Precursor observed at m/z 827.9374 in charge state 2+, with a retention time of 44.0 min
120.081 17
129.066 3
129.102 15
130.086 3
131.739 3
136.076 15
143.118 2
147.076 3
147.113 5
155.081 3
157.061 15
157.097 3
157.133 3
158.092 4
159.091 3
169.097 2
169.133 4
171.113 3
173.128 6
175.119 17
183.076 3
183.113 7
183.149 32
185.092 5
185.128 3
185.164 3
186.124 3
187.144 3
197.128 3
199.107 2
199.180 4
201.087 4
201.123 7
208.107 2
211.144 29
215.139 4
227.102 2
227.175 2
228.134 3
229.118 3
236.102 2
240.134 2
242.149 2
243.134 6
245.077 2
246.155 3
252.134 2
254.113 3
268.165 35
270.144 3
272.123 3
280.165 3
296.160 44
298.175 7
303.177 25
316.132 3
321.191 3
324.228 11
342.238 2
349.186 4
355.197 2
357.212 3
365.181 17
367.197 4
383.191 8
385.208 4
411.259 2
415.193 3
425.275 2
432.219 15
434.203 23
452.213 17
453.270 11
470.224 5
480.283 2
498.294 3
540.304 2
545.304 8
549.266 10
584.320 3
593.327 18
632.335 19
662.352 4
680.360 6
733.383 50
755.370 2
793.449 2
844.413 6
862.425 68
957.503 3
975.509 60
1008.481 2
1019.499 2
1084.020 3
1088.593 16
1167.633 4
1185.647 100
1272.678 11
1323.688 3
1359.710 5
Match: [-17.0265]-QAISSPLLETSIEGAR
How sure: secure, 99%
Modified residues: cyclisation to pyroglutamate on the N-terminus
Mass error: +1.7 ppm
Cleavages seen: 14 of 15
Source protein: Cell division protein FtsZ (ftsZ, L7VUA2)
Residues: 243-258
Precursor neutral mass: 1653.860 Da
Order taken from the database: Q1-A2
Peak assignments: internal GA 129.066, a_2 155.081, internal SP-28 157.097, internal AI-28 157.133, y_1-17 158.092, internal IS-28 173.128, y_1 175.119, b_2 183.076, internal IS-18 183.113, internal PL-28 183.149, internal SP 185.092, internal AI 185.128, internal LL-28 199.180, internal IS 201.123, internal PL 211.144, internal LE-28 215.139, internal LL 227.175, internal LE 243.134, y_2 246.155, internal SSP-18 254.113, a_3 268.165, internal SSP 272.123, internal SPL-18 280.165, b_3 296.160, internal SPL 298.175, y_3 303.177, internal PLL 324.228, a_4 355.197, b_4-18 365.181, b_4 383.191, internal ISSP 385.208, internal SPLL 411.259, y_4-17 415.193, y_4 432.219, b_5-18 452.213, internal PLLE 453.270, b_5 470.224, y_5 545.304, b_6-18 549.266, y_11-18^2 584.320, y_11^2 593.327, y_6 632.335, b_7-18 662.352, b_7 680.360, y_7 733.383, b_8 793.449, y_8-18 844.413, y_8 862.425, y_9-18 957.503, y_9 975.509, y_10 1088.593, y_11-18 1167.633, y_11 1185.647, y_12 1272.678, y_13 1359.710

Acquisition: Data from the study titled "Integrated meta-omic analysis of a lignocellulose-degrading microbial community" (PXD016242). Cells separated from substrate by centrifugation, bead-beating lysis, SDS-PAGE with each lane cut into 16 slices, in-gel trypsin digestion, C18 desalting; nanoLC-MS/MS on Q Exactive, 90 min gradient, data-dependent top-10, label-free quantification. Conditions of this sample: organism: SEM1b microbial consortium (Ruminiclostridium thermocellum, Coprothermobacter proteolyticus, Methanothermobacter thermautotrophicus and others); material: cells from culture; medium: spruce cellulose medium; time: 18 h. The proteins had been digested by trypsin. Acquired on Q Exactive with HCD.